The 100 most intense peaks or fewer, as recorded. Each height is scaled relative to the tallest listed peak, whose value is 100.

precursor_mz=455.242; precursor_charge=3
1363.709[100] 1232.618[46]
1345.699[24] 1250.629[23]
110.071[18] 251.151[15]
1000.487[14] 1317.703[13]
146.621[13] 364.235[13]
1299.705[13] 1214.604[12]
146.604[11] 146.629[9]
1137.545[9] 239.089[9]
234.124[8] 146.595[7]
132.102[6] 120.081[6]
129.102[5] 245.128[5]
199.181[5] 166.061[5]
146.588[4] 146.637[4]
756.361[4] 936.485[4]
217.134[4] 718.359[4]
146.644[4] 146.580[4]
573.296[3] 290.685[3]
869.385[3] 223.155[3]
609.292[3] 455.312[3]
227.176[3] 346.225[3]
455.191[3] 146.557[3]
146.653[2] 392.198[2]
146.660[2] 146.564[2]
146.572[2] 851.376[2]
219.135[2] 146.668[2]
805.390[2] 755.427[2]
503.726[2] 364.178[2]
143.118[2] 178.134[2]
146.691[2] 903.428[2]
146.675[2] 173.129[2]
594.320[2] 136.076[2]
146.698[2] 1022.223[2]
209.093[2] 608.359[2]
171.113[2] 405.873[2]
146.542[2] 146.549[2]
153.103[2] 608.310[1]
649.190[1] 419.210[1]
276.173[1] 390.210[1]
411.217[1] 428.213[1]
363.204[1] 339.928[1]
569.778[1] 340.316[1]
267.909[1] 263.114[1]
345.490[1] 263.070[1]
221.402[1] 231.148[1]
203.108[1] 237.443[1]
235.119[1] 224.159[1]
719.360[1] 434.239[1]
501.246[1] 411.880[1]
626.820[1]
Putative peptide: LLHPFFKDM(+15.99)SL
ID confidence: confident, 99%
Modified residues: oxidation on M9 | Calculated mass: 1362.7006 Da | Matched intensity: 53% | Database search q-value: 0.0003 | Protein: Cell division cycle 7-related protein kinase (CDC7, O00311) | Measured neutral mass: 1362.704 Da | Order taken from the database: K7-M9
Annotation: 132.102 y1; 219.135 y2; 609.292 y5; 756.361 y6; 903.428 y7; 1000.487 y8; 1137.545 y9; 1250.629 y10; 227.176 b2; 364.235 b3; 231.148 b4 2+; 608.359 b5; 755.427 b6; 573.296 b9 2+; 1232.618 b10; 936.485 y8-CH4SO; 346.225 b3-H2O; 1214.604 b10-H2O; 199.181 a2; 1363.709 p; 392.198 int(PFF); 110.071 immonium H; 120.081 immonium F

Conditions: The sample derives from Homo sapiens. The sample: run type: fraction series; strain: SK-N-MC expressing HLA-A*02:01; material: cells; health: Ewing sarcoma; treatment: untreated; extract: HLA class I peptides (bb7.2 immunoprecipitation); fraction: 7. Protease digestion: not performed. Instrument = Orbitrap Fusion.